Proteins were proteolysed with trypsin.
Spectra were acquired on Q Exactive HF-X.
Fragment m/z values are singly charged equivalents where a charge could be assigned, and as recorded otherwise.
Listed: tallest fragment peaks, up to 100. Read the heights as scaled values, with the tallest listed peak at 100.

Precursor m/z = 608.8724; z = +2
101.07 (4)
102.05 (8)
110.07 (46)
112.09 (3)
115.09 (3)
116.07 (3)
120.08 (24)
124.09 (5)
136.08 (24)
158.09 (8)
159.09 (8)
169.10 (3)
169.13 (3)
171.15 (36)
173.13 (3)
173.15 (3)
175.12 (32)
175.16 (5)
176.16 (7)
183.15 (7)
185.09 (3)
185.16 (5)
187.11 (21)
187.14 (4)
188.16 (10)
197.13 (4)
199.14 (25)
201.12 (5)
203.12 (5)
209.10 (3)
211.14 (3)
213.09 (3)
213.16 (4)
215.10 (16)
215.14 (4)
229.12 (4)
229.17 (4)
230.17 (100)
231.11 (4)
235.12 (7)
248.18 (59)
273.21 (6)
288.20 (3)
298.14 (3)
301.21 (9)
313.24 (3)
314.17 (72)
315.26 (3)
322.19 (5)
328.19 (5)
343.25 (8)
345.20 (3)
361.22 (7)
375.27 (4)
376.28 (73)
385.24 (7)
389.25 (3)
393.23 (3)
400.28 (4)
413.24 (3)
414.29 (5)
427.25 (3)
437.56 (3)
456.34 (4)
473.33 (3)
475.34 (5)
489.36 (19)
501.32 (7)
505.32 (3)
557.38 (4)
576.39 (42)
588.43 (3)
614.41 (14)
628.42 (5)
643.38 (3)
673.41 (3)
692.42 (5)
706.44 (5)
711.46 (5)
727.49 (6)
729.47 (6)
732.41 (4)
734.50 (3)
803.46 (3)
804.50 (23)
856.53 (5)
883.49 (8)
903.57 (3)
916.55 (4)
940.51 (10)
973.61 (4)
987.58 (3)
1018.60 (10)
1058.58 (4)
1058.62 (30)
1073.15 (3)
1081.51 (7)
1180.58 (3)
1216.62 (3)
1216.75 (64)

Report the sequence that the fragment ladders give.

Precursor record: m/z 608.8724 | charge 2+ | neutral mass 1215.730 Da.

Start at 19.018 (water plus a proton) and follow the y series from the C-terminus:
y1 376.28: +357.26 = K(+229.16)
y2 489.36: +113.08 = L/I
y3 576.39: +87.03 = S
y5 804.50: +228.11 = perhaps D + L/I, or E + V, or M + P (order unknown)
y6 903.57: +99.07 = V
y7 1018.60: +115.03 = D
Subtracting the last y ion from MH+: 198.14 = possibly V + V

b ions in order from the N-terminus, measured from a proton (1.007):
b2 199.14: +198.13 = possibly V + V
b3 314.17: +115.03 = D
b4 413.24: +99.07 = V

So far the sequence reads <gap 198.13>DV<gap 228.11>SLK(tmt), with masses in place of the unread parts. L stands for leucine or isoleucine, which have the same mass.

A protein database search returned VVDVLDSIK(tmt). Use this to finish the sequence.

The gap of 198.13 is VV, calculated 198.137.
The gap of 228.11 is LD, calculated 228.111.
The whole peptide comes to 1215.728 Da, against 1215.730 measured.

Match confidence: 99%
What each peak is:
  230.17 cleaved tag
  376.28 y1
  314.17 b3
  576.39 y3
  171.15 a2
  199.14 b2
  804.50 y5
  489.36 y2
  1018.60 y7
  385.24 a4
  328.19 int. DVL
  413.24 b4
  903.57 y6
  673.41 y4-H2O
  427.25 int. VDVL